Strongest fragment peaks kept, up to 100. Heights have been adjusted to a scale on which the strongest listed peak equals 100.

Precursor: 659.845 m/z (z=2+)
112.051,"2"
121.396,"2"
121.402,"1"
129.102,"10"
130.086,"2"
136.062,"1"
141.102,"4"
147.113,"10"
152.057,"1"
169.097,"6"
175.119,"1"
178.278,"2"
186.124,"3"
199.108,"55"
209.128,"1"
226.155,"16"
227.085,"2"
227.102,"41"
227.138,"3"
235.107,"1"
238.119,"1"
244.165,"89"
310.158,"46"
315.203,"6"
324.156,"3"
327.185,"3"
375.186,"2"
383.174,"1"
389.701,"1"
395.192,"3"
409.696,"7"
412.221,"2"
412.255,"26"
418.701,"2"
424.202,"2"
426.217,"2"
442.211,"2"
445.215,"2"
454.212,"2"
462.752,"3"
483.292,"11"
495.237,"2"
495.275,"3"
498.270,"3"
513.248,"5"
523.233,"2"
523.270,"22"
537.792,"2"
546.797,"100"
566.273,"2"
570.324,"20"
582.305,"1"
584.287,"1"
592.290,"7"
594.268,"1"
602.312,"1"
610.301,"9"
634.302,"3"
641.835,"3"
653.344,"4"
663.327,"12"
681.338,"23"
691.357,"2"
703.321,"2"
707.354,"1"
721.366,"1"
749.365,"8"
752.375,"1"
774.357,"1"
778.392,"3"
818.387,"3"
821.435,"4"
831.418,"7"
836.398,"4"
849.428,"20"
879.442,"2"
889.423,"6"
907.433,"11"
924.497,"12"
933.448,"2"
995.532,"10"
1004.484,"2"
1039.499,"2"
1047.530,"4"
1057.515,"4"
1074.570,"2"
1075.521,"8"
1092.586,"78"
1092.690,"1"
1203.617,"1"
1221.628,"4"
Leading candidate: PEPAK(+226.08)SAPAPK (confidence 90%)
Chemical formula: C59H95N15O17S
Theoretical neutral mass: 1317.6751 Da
Matched intensity: 81%
Backbone bonds with an ion: 10 of 10
Precursor neutral mass: 1317.675 Da
Order taken from the database: none
Peak identities:
147.11 → y1
244.17 → y2
315.20 → y3
412.26 → y4
483.29 → y5
570.32 → y6
924.50 → y7
462.75 → y7^2
995.53 → y8
498.27 → y8^2
1092.59 → y9
546.80 → y9^2
1221.63 → y10
227.10 → b2
324.16 → b3
395.19 → b4
749.37 → b5
375.19 → b5^2
836.40 → b6
418.70 → b6^2
907.43 → b7
1004.48 → b8
1075.52 → b9
129.10 → y1-H2O
130.09 → y1-NH3
226.16 → y2-H2O
227.14 → y2-NH3
1074.57 → y9-H2O
537.79 → y9-H2O^2
1203.62 → y10-H2O
602.31 → y10-H2O^2
818.39 → b6-H2O
409.70 → b6-H2O^2
889.42 → b7-H2O
445.22 → b7-H2O^2
1057.52 → b9-H2O
199.11 → a2
721.37 → a5
879.44 → a7
1047.53 → a9
141.10 → int PA-CO
169.10 → int PA
424.20 → int K(+226.08)S-H2O
426.22 → int AK(+226.08)
442.21 → int K(+226.08)S
495.24 → int AK(+226.08)S-H2O
513.25 → int AK(+226.08)S
523.27 → int PAK(+226.08)
584.29 → int AK(+226.08)SA
610.30 → int PAK(+226.08)S
681.34 → int PAK(+226.08)SA
778.39 → int PAK(+226.08)SAP

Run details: The sample was obtained from Mus musculus. The protease here was trypsin. Acquisition: HCD on LTQ Orbitrap.